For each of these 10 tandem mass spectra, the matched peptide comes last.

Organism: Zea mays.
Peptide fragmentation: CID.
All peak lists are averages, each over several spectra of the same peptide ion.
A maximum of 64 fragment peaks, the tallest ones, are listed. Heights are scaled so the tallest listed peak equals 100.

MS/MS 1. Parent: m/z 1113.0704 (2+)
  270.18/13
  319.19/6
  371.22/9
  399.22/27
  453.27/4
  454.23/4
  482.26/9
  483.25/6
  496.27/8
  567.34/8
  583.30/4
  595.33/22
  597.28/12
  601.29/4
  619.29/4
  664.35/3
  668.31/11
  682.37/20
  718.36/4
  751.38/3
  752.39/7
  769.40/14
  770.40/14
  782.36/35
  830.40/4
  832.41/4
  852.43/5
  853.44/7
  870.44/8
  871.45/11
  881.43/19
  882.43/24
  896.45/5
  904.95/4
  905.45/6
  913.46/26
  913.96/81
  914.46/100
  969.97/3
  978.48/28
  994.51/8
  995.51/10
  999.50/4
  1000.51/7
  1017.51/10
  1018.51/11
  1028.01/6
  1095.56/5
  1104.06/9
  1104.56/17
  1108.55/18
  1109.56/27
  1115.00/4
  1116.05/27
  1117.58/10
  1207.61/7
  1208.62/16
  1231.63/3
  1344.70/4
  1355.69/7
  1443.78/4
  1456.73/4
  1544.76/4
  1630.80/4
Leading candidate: GLVEPVSSTFVN(+0.98)LVNADYTAK
P(correct): 0.99
Alternative assignments: n/a
Order not fixed by the main ion series: G1-L2, T19-K21
Interpreted peaks: 270.18: b3; 319.19: y3; 371.22: a4; 399.22: b4; 482.26: y4; 496.27: b5; 567.34: a6; 595.33: b6; 597.28: y5; 619.29: int(PVSSTF); 664.35: b7-18; 668.31: y6; 682.37: b7; 751.38: b8-18; 769.40: b8; 782.36: y7; 852.43: b9-18; 870.44: b9; 881.43: y8; 904.95: y17-18^2+; 905.45: y17-17^2+; 913.96: y17^2+; 914.46: y17^2+ M+1; 969.97: y18-17^2+; 978.48: y18^2+; 994.51: y9; 999.50: b10-18; 1017.51: b10; 1018.51: b10 M+1; 1028.01: y19^2+; 1104.06: precursor-18^2+; 1104.56: precursor-17^2+; 1109.56: y10; 1208.62: y11; 1231.63: b12; 1344.70: b13; 1355.69: y12; 1443.78: b14; 1456.73: y13; 1630.80: y15

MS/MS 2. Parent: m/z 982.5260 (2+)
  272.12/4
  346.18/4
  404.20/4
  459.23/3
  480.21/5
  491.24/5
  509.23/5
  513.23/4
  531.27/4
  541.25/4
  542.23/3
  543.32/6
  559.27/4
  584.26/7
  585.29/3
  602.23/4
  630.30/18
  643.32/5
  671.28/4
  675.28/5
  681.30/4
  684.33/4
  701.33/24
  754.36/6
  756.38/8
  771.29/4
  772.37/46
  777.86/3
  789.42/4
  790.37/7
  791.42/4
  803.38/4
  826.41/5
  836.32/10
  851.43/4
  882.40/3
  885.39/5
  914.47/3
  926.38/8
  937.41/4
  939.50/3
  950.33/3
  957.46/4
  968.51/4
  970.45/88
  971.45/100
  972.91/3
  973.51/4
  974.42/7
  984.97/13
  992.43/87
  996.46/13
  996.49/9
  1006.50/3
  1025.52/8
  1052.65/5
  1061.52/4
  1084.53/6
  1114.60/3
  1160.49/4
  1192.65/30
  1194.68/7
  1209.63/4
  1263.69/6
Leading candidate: EASTAVAAAPGVLAPDATPVR
P(correct): 0.90
Alternative assignments: n/a
Order not fixed by the main ion series: E1-V6, P10-V12, P15-D16, A17-R21
Interpreted peaks: 531.27: a6; 541.25: b6-18; 543.32: y5; 559.27: b6; 630.30: b7; 701.33: b8; 754.36: b9-18; 772.37: b9; 826.41: y8; 851.43: b10-18; 939.50: y9; 973.51: precursor-18^2+; 1025.52: b12; 1192.65: y12; 1209.63: b14; 1263.69: y13

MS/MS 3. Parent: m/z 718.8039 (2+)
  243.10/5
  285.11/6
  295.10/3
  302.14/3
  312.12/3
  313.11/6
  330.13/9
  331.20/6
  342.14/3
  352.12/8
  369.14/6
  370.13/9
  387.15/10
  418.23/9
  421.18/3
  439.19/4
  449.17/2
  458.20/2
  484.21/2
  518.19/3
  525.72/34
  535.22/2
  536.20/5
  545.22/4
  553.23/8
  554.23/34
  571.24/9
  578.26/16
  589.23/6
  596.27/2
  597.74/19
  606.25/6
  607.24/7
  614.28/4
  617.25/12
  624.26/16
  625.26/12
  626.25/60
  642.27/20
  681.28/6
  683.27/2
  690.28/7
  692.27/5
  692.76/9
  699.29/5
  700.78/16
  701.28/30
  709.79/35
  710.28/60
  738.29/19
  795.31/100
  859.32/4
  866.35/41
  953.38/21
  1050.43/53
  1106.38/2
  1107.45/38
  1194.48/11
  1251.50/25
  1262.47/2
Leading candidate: GQGSGPSAGC(+57.02)C(+57.02)SGVR
P(correct): 0.99
Alternative assignments: n/a
Organism: Zea mays
Order not fixed by the main ion series: G13-V14
Interpreted peaks: 243.10: b3; 302.14: a4; 312.12: b4-18; 313.11: b4-17; 330.13: b4; 331.20: y3; 369.14: b5-18; 370.13: b5-17; 387.15: b5; 418.23: y4; 484.21: b6; 525.72: y10^2+; 545.22: y11-18^2+; 553.23: b7-18; 554.23: y11^2+; 571.24: b7; 578.26: y5; 589.23: y12-17^2+; 597.74: y12^2+; 614.28: a8; 617.25: y13-18^2+; 624.26: b8-18; 625.26: b8-18 M+1; 626.25: y13^2+; 642.27: b8; 681.28: b9-18; 690.28: y14^2+; 699.29: b9; 709.79: precursor-18^2+; 710.28: precursor-17^2+; 738.29: y6; 795.31: y7; 859.32: b10; 866.35: y8; 953.38: y9; 1050.43: y10; 1106.38: b12; 1107.45: y11; 1194.48: y12; 1251.50: y13; 1262.47: b14

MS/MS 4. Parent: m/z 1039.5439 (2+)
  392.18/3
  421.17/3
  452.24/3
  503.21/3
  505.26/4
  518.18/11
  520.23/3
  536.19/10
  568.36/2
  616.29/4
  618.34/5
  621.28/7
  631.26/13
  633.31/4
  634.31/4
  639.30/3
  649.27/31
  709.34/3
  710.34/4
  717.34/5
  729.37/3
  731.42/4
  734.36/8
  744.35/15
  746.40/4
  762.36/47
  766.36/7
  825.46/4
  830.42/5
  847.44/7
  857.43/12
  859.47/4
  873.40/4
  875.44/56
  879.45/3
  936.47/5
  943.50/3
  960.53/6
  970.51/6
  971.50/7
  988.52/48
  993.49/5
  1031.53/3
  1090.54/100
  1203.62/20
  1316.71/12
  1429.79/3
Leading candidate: EQYDLILLPGGLGGAEAYAK
P(correct): 0.99
Alternative assignments: n/a
Order not fixed by the main ion series: E1-Y3, G14-E16, A17-K20
Interpreted peaks: 392.18: int(YDL); 421.17: b3; 452.24: y4; 505.26: int(YDLI); 518.18: b4-18; 520.23: int(QYDL); 536.19: b4; 621.28: a5; 631.26: b5-18; 634.31: y6-18; 649.27: b5; 709.34: y7; 734.36: a6; 744.35: b6-18; 762.36: b6; 766.36: y8; 847.44: a7; 857.43: b7-18; 875.44: b7; 879.45: y9; 936.47: y10; 960.53: a8; 970.51: b8-18; 971.50: b8-18 M+1; 988.52: b8; 993.49: y11; 1090.54: y12; 1203.62: y13; 1316.71: y14; 1429.79: y15

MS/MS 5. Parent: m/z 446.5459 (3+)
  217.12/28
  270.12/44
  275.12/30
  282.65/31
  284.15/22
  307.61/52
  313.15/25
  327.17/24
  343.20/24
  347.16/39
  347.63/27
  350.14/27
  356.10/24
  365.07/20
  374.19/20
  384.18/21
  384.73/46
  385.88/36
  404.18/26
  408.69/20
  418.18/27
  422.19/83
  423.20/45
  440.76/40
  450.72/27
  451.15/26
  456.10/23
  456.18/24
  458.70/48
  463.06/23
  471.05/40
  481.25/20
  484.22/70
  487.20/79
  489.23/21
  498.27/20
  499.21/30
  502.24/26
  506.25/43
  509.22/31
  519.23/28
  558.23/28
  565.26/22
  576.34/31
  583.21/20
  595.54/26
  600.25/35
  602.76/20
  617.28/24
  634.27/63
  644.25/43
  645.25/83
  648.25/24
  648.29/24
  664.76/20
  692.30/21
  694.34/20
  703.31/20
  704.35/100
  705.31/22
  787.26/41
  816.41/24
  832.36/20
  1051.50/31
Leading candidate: FHHPDPTNASSK
P(correct): 0.90
Alternative assignments: n/a
Order not fixed by the main ion series: F1-H3, P6-T7, N8-A9, S10-K12
Interpreted peaks: 217.12: y2-17; 313.15: int(PTN); 350.14: int(HPD); 374.19: y4-18; 384.18: int(PTNA); 404.18: b3-18; 422.19: b3; 423.20: b3 M+1; 458.70: y9^2+; 487.20: int(HHPD); 489.23: y5-17; 506.25: y5; 509.22: b9^2+; 519.23: b4; 558.23: int(PTNASS); 634.27: b5; 704.35: y7; 832.36: b7

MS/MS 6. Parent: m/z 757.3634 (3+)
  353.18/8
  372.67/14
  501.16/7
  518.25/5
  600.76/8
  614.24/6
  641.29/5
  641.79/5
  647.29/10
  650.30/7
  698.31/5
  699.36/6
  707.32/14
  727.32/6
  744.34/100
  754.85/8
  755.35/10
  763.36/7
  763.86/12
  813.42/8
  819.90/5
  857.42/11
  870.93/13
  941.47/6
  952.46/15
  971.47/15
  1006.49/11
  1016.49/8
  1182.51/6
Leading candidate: EEMELIHFGNVNLPEEVDR
P(correct): 0.99
Alternative assignments: n/a
Order not fixed by the main ion series: M3-L5, H7-N10, E16-R19
Interpreted peaks: 372.67: y6^2+; 501.16: b4-18; 518.25: y4; 600.76: b10^2+; 614.24: b5-18; 641.29: b11-18^2+; 641.79: b11-18^2+ M+1; 647.29: y5; 650.30: b11^2+; 698.31: b12-18^2+; 707.32: b12^2+; 727.32: b6-18; 744.34: y6; 754.85: b13-18^2+; 755.35: b13-18^2+ M+1; 763.36: y13^2+; 763.86: b13^2+; 819.90: y14^2+; 857.42: y7; 971.47: y8; 1006.49: y17^2+; 1182.51: b10-18

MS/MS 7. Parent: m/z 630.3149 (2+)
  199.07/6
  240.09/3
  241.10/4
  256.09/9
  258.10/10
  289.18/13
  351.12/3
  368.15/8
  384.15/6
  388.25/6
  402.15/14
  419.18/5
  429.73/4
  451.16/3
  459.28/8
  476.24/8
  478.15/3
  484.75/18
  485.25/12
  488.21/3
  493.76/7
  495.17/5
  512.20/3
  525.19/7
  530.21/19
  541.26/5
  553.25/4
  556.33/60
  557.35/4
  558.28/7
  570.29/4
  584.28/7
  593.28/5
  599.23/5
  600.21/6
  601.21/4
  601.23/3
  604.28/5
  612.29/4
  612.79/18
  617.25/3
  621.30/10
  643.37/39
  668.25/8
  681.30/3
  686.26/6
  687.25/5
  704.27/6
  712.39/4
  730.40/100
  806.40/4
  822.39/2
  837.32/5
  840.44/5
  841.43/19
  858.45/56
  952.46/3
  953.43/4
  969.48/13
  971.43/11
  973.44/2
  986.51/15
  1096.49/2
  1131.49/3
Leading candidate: GSEQQSSPAVAAK
P(correct): 0.99
Alternative assignments: n/a
Order not fixed by the main ion series: G1-S2, A11-K13
Interpreted peaks: 240.09: int(EQ-18); 256.09: b3-18; 258.10: int(EQ); 289.18: y3; 384.15: b4-18; 388.25: y4; 402.15: b4; 429.73: y9^2+; 459.28: y5; 484.75: y10-18^2+; 485.25: y10-17^2+; 493.76: y10^2+; 512.20: b5-18; 530.21: b5; 556.33: y6; 557.35: y6 M+1; 558.28: y11^2+; 593.28: y12-17^2+; 599.23: b6-18; 600.21: b6-17; 601.21: b6-17 M+1; 617.25: b6; 621.30: precursor-18^2+; 643.37: y7; 686.26: b7-18; 687.25: b7-17; 704.27: b7; 712.39: y8-18; 730.40: y8; 840.44: y9-18; 841.43: y9-17; 858.45: y9; 953.43: b10-18; 969.48: y10-17; 971.43: b10; 986.51: y10; 1096.49: b12-17

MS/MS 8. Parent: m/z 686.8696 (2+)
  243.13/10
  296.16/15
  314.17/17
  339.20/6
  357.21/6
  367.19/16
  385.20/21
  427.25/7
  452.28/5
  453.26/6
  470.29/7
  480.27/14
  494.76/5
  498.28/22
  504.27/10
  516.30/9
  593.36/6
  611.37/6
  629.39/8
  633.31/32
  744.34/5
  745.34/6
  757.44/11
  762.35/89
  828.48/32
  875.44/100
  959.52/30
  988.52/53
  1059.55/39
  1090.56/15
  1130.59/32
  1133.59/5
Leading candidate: ELAALLEEELSR
P(correct): 0.99
Alternative assignments: n/a
Organism: Zea mays
Order not fixed by the main ion series: E1-L2, E9-R12
Interpreted peaks: 243.13: b2; 296.16: b3-18; 314.17: b3; 357.21: a4; 367.19: b4-18; 385.20: b4; 427.25: int(ALLE); 470.29: a5; 480.27: b5-18; 494.76: y8^2+; 498.28: b5; 504.27: y4; 593.36: b6-18; 611.37: b6; 633.31: y5; 744.34: y6-18; 762.35: y6; 875.44: y7; 988.52: y8; 1059.55: y9; 1130.59: y10

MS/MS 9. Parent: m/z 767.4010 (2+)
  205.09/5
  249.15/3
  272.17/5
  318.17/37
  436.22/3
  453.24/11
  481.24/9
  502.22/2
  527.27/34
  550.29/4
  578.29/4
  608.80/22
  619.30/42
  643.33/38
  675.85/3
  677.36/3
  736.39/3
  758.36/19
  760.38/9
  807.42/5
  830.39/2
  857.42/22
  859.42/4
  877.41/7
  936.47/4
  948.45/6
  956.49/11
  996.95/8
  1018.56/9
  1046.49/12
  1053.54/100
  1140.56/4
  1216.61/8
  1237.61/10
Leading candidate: GFLYPVVDPEEIR
P(correct): 0.99
Alternative assignments: n/a
Order not fixed by the main ion series: G1-F2, P9-R13
Interpreted peaks: 205.09: b2; 318.17: b3; 453.24: a4; 481.24: b4; 527.27: y9^2+; 550.29: a5; 578.29: b5; 608.80: y10^2+; 643.33: y5; 677.36: b6; 758.36: y6; 857.42: y7; 956.49: y8; 1053.54: y9; 1216.61: y10

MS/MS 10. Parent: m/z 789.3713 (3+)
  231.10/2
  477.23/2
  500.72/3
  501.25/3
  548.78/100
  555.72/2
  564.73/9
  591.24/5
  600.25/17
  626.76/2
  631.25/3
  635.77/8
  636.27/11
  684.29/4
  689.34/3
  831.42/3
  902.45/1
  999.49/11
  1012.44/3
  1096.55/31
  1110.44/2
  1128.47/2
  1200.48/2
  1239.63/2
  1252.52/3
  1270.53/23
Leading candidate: EEEDKPAAEEAAPPAAAAAAAEEK
P(correct): 0.90
Alternative assignments: n/a
Order not fixed by the main ion series: E1-K5, P6-E10, A18-K24
Interpreted peaks: 231.10: a2; 548.78: y12^2+; 555.72: b10-18^2+; 564.73: b10^2+; 591.24: b11-18^2+; 600.25: b11^2+; 626.76: b12-18^2+; 631.25: b5; 635.77: b12^2+; 636.27: b12^2+ M+1; 684.29: b13^2+; 689.34: y7; 831.42: y9; 902.45: y10; 999.49: y11; 1096.55: y12; 1110.44: b10-18; 1128.47: b10; 1252.52: b12-18; 1270.53: b12